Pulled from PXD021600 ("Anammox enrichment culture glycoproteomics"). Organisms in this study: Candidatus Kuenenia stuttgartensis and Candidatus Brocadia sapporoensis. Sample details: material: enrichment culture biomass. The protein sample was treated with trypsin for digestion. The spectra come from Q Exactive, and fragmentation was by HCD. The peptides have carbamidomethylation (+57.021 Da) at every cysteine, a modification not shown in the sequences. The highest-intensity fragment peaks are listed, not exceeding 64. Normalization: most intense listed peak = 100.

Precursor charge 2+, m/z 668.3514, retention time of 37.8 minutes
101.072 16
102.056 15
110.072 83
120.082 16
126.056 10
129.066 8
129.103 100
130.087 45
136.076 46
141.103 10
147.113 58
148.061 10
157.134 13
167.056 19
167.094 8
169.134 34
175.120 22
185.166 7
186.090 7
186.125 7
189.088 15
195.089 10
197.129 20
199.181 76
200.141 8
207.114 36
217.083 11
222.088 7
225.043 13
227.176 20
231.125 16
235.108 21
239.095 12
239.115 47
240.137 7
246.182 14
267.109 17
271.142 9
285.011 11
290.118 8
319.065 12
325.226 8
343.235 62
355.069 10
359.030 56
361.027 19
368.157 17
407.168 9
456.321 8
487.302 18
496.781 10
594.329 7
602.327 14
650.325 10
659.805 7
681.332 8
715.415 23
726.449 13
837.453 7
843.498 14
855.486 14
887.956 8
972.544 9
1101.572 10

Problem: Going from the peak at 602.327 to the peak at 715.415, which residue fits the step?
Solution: A difference of 113.088 is observed; it matches leucine or isoleucine (L/I), residue mass 113.084.

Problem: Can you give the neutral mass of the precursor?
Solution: The calculation (m/z − 1.00728) × 2 returns 1334.688 Da.

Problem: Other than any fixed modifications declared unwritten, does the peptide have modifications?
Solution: No reportable modification.

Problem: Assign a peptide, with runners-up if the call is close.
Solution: AYEEKLDAQLR
Assignment confidence: firm
Next best: none found

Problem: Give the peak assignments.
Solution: imm(Q) at 101.07; imm(E) at 102.06; imm(Y) at 136.08; y1 at 175.12; a2 at 207.11; b2 at 235.11; y4 at 487.30; y5 at 602.33; y6 at 715.42; y7 at 843.50; y8 at 972.54; y9 at 1101.57